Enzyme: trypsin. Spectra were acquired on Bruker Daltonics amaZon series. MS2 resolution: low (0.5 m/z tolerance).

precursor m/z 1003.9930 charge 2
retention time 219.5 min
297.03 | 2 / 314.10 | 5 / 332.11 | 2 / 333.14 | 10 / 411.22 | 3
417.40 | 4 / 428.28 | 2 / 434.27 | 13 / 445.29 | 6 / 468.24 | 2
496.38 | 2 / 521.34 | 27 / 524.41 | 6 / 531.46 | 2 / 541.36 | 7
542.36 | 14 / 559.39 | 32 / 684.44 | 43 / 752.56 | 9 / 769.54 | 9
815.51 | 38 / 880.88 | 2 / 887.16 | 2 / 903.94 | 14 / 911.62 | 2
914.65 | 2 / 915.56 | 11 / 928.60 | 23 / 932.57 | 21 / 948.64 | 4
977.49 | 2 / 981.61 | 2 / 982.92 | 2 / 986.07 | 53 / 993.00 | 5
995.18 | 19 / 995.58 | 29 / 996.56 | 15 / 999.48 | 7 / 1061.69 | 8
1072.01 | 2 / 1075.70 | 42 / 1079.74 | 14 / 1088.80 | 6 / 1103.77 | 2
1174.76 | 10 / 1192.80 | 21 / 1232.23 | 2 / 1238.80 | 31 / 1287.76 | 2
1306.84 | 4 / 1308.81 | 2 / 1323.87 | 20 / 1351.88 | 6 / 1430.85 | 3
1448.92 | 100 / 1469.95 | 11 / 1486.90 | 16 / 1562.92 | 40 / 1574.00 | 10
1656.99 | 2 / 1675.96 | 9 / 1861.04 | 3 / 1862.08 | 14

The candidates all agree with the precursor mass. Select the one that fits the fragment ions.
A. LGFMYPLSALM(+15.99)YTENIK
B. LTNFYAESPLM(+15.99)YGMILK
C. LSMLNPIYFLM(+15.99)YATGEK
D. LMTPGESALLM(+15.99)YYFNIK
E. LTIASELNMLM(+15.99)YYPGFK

C

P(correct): 0.99
Assignments:
333.14,y3
434.27,y4
445.29,b4
531.46,a5
541.36,b5-H2O
542.36,b5-NH3
559.39,b5
752.56,b7-NH3
769.54,b7
815.51,y7
903.94,y15++
911.62,y8-NH3
914.65,b8-H2O
915.56,b8-NH3
928.60,y8
932.57,b8
995.18,prec-H2O++
1061.69,b9-H2O
1075.70,y9
1079.74,b9
1174.76,b10-H2O
1192.80,b10
1238.80,y10
1351.88,y11
1430.85,y12-H2O
1448.92,y12
1562.92,y13
1574.00,b13
1656.99,b14-H2O
1675.96,y14
1861.04,b16